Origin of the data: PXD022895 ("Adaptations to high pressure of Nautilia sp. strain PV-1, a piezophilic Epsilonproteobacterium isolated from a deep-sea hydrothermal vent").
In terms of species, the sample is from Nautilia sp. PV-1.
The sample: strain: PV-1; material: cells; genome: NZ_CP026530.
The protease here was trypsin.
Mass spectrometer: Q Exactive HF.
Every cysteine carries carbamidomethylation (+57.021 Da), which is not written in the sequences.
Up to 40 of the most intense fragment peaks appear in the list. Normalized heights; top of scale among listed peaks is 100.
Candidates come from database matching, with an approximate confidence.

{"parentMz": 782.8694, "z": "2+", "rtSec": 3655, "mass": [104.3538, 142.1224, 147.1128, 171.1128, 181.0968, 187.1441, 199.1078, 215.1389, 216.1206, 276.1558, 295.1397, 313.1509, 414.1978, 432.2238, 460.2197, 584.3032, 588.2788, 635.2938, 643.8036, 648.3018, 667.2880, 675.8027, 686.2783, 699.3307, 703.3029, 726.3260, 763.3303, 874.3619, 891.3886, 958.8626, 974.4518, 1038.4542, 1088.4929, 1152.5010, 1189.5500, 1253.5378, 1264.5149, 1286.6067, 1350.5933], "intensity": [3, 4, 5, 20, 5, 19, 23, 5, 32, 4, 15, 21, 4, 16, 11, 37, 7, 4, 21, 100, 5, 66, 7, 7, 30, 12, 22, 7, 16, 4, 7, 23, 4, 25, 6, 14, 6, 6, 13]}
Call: LTPTNFQDPM(ox)QEK
How sure: 0.99
Calculated monoisotopic mass: 1563.7239 Da | Mass error: +0.2 ppm | Bonds covered: 10 of 12 | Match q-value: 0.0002 | Protein: Membrane protein insertase YidC (yidC, B9L9D7) | Protein positions: 453-465 | Observed mass: 1563.724 Da | Order not shown by the fragments: P9-Q11
Identified fragments: 648.30: y5, 675.80: y11++, 584.30: y5-CH4SO, 703.30: int PTNFQD, 1152.50: y9, 199.11: int TP, 1038.45: y8, 763.33: y6, 313.15: int PTN, 643.80: y11-CH4SO++, 171.11: int TP-CO, 187.14: a2, 891.39: y7, 295.14: int PTN-H2O, 1253.54: y10, 1350.59: y11, 726.33: y12++, 460.22: int PTNF, 974.45: y8-CH4SO, 699.33: y6-CH4SO, 874.36: y7-NH3, 588.28: int PTNFQ, 1189.55: y10-CH4SO, 1286.61: y11-CH4SO, 215.14: b2, 147.11: y1, 181.10: int TP-H2O, 667.29: y11-NH3++, 1088.49: y9-CH4SO, 414.20: int TPTN, 276.16: y2